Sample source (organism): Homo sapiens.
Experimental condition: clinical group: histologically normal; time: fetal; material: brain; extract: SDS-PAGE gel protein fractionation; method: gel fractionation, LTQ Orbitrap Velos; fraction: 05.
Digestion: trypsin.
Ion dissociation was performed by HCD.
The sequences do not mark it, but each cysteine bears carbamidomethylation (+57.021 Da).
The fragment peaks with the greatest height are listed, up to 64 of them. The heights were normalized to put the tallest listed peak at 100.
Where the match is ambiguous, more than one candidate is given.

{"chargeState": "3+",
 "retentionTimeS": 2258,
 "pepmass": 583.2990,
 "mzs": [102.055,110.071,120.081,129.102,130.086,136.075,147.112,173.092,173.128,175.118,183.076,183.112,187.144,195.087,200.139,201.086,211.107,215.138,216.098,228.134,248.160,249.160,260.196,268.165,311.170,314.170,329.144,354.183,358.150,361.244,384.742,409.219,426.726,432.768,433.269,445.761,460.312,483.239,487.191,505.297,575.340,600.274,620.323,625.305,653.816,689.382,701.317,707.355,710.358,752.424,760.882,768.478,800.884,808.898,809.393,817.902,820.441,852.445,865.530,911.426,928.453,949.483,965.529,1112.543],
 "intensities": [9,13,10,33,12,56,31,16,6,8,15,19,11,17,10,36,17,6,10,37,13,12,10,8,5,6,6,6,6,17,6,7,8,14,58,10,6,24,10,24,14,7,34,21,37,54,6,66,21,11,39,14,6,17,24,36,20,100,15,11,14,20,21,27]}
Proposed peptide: LNTIGHYEISN[+0.9840]GSTIK
Posterior probability: 0.99
Modified residues: deamidation on N11
Monoisotopic mass: 1746.8788 Da
Mass error: -2.1 ppm
Species: Homo sapiens
Residues the ladder does not order: G12-S13
What each peak is: imm E at 102.06, imm H at 110.07, y_1-H2O at 129.10, y_1-NH3 at 130.09, imm Y at 136.08, y_1 at 147.11, internal TI-CO at 187.14, internal GH at 195.09, a_2 at 200.14, b_2-NH3 at 211.11, internal TI at 215.14, internal NT at 216.10, b_2 at 228.13, y_2 at 260.20, b_3-H2O at 311.17, y_7 2+ at 354.18, internal GHY at 358.15, y_3 at 361.24, internal TIGH at 409.22, internal GHYE at 487.19, y_5 at 505.30, y_6 at 620.32, y_11 2+ at 625.31, y_12 2+ at 653.82, y_7 at 707.36, y_13 2+ at 710.36, y_14 2+ at 760.88, y_15-H2O 2+ at 808.90, y_15-NH3 2+ at 809.39, y_15 2+ at 817.90, y_8 at 820.44, b_8-NH3 at 911.43, b_8 at 928.45, y_9 at 949.48, y_10 at 1112.54